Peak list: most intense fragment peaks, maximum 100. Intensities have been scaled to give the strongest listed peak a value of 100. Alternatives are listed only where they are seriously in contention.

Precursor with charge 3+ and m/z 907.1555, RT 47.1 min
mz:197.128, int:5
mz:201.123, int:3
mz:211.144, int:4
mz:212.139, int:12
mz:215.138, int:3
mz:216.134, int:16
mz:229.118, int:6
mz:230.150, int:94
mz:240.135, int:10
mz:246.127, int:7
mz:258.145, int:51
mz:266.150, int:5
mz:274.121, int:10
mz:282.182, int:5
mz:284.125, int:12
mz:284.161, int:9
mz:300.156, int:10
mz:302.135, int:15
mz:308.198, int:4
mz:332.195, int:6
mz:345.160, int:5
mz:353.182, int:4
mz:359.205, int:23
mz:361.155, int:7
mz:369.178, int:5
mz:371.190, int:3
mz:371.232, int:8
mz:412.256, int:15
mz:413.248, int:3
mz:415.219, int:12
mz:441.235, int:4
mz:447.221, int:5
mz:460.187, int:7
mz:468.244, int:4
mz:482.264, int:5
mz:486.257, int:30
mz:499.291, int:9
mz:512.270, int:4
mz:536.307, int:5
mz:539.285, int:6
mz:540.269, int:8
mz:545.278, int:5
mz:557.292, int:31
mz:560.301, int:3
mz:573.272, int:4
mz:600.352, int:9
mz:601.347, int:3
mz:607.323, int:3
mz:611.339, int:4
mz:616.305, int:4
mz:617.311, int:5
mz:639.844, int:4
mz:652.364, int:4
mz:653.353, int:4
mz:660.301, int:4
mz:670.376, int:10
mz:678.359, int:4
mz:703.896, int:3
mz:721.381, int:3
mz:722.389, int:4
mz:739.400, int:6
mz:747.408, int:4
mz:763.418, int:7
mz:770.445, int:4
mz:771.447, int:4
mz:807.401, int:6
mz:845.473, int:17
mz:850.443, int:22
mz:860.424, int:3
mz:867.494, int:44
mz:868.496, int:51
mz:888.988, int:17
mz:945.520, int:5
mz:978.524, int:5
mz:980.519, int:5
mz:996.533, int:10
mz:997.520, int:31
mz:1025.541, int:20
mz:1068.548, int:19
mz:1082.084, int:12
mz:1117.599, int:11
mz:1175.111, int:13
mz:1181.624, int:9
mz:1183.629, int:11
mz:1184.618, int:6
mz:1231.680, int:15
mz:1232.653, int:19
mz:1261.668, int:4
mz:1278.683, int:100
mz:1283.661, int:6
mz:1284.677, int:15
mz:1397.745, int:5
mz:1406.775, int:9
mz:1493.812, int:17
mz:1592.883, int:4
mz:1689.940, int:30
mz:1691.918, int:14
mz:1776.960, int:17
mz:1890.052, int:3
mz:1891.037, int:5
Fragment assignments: 359.205: y3+, 600.352: y5+, 763.418: y6+, 850.443: y7+, 997.520: y8+, 1068.548: y9+, 1181.624: y10+, 1278.683: y11+, 639.844: y11++, 1406.775: y12+, 703.896: y12++, 1493.812: y13+, 747.408: y13++, 1592.883: y14+, 1689.940: y15+, 845.473: y15++, 1776.960: y16+, 888.988: y16++, 1890.052: y17+, 945.520: y17++, 1025.541: y18++, 1082.084: y19++, 1117.599: y20++, 1175.111: y21++, 1231.680: y22++, 258.145: b2+, 371.232: b3+, 486.257: b4+, 557.292: b5+, 670.376: b6+, 721.381: b13++, 1261.668: y11-NH3+, 240.135: b2-H2O+, 468.244: b4-H2O+, 539.285: b5-H2O+, 652.364: b6-H2O+, 230.150: a2+, 197.128: int PV, 201.123: int IS, 211.144: int PL, 216.134: int SK, 229.118: int LD, 246.127: int LC(cam)-CO, 266.150: int SPV-H2O, 274.121: int LC(cam), 282.182: int PLA, 284.161: int SPV, 300.156: int LDA, 332.195: int LAF, 345.160: int ALC(cam), 361.155: int C(cam)IS, 371.190: int SPVS, 412.256: int PVSK, 460.187: int DALC(cam)
Candidates: {"(cam)-SLLDALC(cam)ISPVSKPLAFSYLQPSR": "possible, 50%", "other": "possible, 50%"}

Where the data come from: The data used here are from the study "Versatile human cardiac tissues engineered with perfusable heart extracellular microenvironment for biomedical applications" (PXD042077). Source species: Sus scrofa domesticus. Experimental condition: material: decellularized heart extracellular matrix hydrogel. Proteins were digested with trypsin. Fragmentation: HCD; instrument: Q Exactive HF.